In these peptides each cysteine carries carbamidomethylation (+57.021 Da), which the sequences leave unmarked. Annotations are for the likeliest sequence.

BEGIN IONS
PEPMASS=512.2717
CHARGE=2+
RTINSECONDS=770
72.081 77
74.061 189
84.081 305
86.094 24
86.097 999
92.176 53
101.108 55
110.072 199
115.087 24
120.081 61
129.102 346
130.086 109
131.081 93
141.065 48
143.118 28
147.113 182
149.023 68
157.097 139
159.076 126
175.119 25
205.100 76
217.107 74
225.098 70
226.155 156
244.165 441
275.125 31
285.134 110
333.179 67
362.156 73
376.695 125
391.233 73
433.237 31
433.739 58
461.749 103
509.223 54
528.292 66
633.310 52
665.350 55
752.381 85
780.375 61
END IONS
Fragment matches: y1 +K at 147.113, y2 +P at 244.165, y3 +F at 391.233, y4 +H at 528.292, y5 +H at 665.350, y5(2+) at 333.179, y6 +S at 752.381, y6(2+) at 376.695, y7(2+) +I at 433.237, y8(2+) +G at 461.749, b2 +TG at 159.076, b6 at 633.310, b7 +F at 780.375, y1-H2O at 129.102, y1-NH3 at 130.086, y2-H2O at 226.155, b2-H2O at 141.065, a1 at 74.061, a2 at 131.081, internal SH at 225.098, internal HH at 275.125, internal HF at 285.134, internal SHH at 362.156, internal SHHF at 509.223, imm. K-NH3 at 84.081, imm. L/I at 86.097, imm. K at 101.108, imm. H at 110.072, imm. F at 120.081
Call: TGISHHFPK
Est. probability: 99%
Modifications: none; Molecular formula: C47H70N14O12; Monoisotopic mass: 1022.5298 Da; Observed mass: 1022.529 Da; Order taken from the database: none

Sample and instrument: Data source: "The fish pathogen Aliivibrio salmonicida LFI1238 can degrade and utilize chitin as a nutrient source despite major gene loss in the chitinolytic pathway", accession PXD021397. Derived from Aliivibrio salmonicida LFI1238. The study tests whether the fish pathogen Aliivibrio salmonicida LFI1238 can degrade and use chitin despite gene decay in its chitinolytic pathway. Proteomics was done on cultures grown on beta-chitin as the sole carbon source, split into supernatant, cell pellet and substrate-bound fractions, to detect the chitinase and lytic polysaccharide monooxygenases. Experimental condition: strain: LFI1238; medium: minimal medium with 1% beta-chitin as sole carbon source; time: mid-exponential phase. The enzyme used for digestion was trypsin. Spectra were recorded on Q Exactive using HCD fragmentation.